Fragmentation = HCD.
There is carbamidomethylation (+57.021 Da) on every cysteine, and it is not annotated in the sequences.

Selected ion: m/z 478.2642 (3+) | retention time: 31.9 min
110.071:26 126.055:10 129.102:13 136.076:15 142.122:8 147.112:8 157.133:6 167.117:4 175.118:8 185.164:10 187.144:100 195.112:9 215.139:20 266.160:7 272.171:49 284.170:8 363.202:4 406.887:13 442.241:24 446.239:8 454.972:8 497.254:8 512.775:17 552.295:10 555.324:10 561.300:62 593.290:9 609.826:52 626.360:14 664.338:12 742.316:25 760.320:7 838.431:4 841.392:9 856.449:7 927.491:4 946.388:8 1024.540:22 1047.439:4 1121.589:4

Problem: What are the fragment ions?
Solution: {"147.112": "y1 +K", "284.170": "y2 +H", "442.241": "y4 +SA", "555.324": "y5 +I", "626.360": "y6 +A", "856.449": "y8 +TE", "927.491": "y9 +A", "1024.540": "y10 +P", "512.775": "y10^2+", "1121.589": "y11 +P", "561.300": "y11^2+", "609.826": "y12^2+ +P", "406.887": "y12^3+", "215.139": "b2 +TI", "129.102": "y1-H2O", "266.160": "y2-H2O", "838.431": "y8-H2O", "552.295": "y11-H2O^2+", "187.144": "a2", "167.117": "internal-PP-CO", "195.112": "internal-PP", "363.202": "internal-PPPA", "593.290": "internal-PPPATE", "110.071": "H immonium"}

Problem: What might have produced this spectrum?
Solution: TIPPPATEAISAHK, almost certain